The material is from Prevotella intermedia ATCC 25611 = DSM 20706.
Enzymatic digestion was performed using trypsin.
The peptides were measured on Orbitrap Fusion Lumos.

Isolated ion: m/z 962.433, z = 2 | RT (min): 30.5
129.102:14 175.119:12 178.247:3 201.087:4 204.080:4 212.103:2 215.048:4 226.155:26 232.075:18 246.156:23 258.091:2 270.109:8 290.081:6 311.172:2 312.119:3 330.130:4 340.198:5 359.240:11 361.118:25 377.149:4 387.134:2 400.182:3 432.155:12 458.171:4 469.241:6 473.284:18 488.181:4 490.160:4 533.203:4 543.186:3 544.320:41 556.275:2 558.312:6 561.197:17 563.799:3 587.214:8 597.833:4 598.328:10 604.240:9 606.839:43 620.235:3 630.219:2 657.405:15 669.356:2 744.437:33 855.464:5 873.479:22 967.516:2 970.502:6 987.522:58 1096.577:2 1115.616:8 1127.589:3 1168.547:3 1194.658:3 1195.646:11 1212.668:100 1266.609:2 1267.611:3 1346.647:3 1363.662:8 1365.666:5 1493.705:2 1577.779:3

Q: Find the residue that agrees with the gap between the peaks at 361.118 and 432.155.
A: A gap of 71.037 fits alanine (A), residue mass 71.037.

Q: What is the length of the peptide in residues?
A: Residues: 17.

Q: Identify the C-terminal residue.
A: Arginine (R).

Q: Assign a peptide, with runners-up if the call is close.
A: AC[Carbamidomethyl]EAEC[Trioxidation]PKNESIANIAR
Reliability: 90%

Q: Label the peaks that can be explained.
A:
175.119  y1
246.156  y2
359.240  y3
473.284  y4
544.320  y5
657.405  y6
744.437  y7
873.479  y8
987.522  y9
1115.616  y10
558.312  y10²⁺
1212.668  y11
606.839  y11²⁺
1363.662  y12
232.075  b2
361.118  b3
432.155  b4
561.197  b5
855.464  y8-H2O
970.502  y9-NH3
1194.658  y11-H2O
1195.646  y11-NH3
597.833  y11-H2O²⁺
598.328  y11-NH3²⁺
1346.647  y12-NH3
543.186  b5-H2O
204.080  a2
533.203  a5
201.087  internal-EA
226.155  internal-PK
290.081  internal-C[Carbamidomethyl]E
312.119  internal-EAE-H2O
330.130  internal-EAE
340.198  internal-PKN
377.149  internal-C[Trioxidation]PK
469.241  internal-PKNE
490.160  internal-C[Carbamidomethyl]EAE
556.275  internal-PKNES
669.356  internal-PKNESI

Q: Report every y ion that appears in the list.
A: y1, y2, y3, y4, y5, y6, y7, y8, y9, y10, y11 and y12.